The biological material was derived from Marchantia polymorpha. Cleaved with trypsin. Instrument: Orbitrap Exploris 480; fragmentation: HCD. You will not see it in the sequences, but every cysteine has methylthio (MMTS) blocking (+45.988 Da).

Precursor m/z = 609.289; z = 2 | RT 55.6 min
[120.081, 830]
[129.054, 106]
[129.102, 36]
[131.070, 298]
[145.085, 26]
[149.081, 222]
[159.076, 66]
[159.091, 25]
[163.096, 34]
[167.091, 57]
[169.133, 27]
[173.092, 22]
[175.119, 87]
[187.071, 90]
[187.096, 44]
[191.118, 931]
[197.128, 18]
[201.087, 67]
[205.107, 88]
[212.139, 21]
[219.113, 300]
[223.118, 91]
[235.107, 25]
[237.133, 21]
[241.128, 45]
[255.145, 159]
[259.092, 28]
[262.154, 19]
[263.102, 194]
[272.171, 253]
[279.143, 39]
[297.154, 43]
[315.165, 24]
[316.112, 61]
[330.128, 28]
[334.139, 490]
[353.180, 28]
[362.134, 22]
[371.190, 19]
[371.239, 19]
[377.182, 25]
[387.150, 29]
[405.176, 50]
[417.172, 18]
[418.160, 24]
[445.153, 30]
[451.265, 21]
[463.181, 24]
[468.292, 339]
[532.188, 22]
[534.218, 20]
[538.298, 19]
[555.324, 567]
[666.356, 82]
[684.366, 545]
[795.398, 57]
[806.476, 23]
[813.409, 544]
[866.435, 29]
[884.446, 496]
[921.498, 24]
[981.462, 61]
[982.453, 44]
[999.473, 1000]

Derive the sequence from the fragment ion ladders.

Converting the precursor at m/z 609.289 (2+) to neutral mass gives 1216.563 Da.

Beginning at water plus a proton (19.018), read the y ions from the C-terminus:
y1 175.119: +156.101 = R
y2 272.171: +97.052 = P
y3 371.239: +99.068 = V
y4 468.292: +97.053 = P
y5 555.324: +87.032 = S
y6 684.366: +129.042 = E
y7 813.409: +129.043 = E
y8 884.446: +71.037 = A
y9 999.473: +115.027 = D
From the last y ion to the intact peptide (MH+): 218.10 = a gap that fits A + F (order open)

Reading from the N-terminal end, the b series starts at a proton (1.007):
b2 219.113: +218.106 = a gap that fits A + F (order open)
b3 334.139: +115.026 = D
b4 405.176: +71.037 = A
b5 534.218: +129.042 = E

Together the steps give <218.106>DAEESPVPR, with each open stretch written as its mass.

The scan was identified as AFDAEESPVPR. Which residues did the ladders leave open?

AF accounts for the 218.106 gap (calc. 218.106).
The whole peptide comes to 1216.572 Da, against 1216.563 measured.

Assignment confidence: high
Annotated peaks: {"y1": 175.119, "y2": 272.171, "y3": 371.239, "y4": 468.292, "y5": 555.324, "y6": 684.366, "y7": 813.409, "y8": 884.446, "y9": 999.473, "b2": 219.113, "b3": 334.139, "b4": 405.176, "b5": 534.218, "y2-NH3": 255.145, "y4-NH3": 451.265, "y5-NH3": 538.298, "y6-H2O": 666.356, "y7-H2O": 795.398, "y8-H2O": 866.435, "y9-H2O": 981.462, "y9-NH3": 982.453, "a2": 191.118, "a4": 377.182, "int DA-CO": 159.076, "int PV-CO": 169.133, "int AE-CO": 173.092, "int DA": 187.071, "int PV": 197.128, "int AE": 201.087, "int FD-CO": 235.107, "int EE": 259.092, "int FD": 263.102, "int DAE": 316.112, "int AEE": 330.128, "int DAEE": 445.153, "int FDAE": 463.181, "Imm-F": 120.081}